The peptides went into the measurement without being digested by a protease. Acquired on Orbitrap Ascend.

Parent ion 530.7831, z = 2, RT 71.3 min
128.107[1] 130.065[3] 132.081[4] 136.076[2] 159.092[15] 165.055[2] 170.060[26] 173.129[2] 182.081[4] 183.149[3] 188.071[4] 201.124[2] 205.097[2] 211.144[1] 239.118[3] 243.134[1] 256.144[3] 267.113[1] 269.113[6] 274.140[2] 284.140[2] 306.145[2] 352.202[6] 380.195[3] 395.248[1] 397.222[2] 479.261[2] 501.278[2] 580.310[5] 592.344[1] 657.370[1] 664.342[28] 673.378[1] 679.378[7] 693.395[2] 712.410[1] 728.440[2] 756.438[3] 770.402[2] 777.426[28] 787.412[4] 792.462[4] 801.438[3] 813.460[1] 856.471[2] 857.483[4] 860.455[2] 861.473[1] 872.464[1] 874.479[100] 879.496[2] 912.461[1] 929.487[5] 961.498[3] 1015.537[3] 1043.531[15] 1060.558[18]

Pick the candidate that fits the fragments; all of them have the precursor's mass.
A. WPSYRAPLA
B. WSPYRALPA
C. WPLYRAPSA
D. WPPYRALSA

WPLYRAPSA, listed as C.

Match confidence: very high
Peak labels: [(874.479, "y8"), (777.426, "y7"), (664.342, "y6"), (1060.558, "precursor"), (159.092, "imm W"), (183.149, "internal-PL-CO"), (256.144, "a2"), (397.222, "b3"), (501.278, "y5"), (770.402, "b6-NH3"), (274.140, "y3"), (136.076, "imm Y"), (856.471, "y8-H2O"), (284.140, "b2"), (211.144, "internal-PL")]
Looks chimeric with: VTELHVISY, charge 2, m/z 530.79; its peaks: y1 182.081, b2 201.124, y2 269.113, b5 580.310, b6 679.378, b7 792.462, y7 860.455, b8 879.496, y8 961.498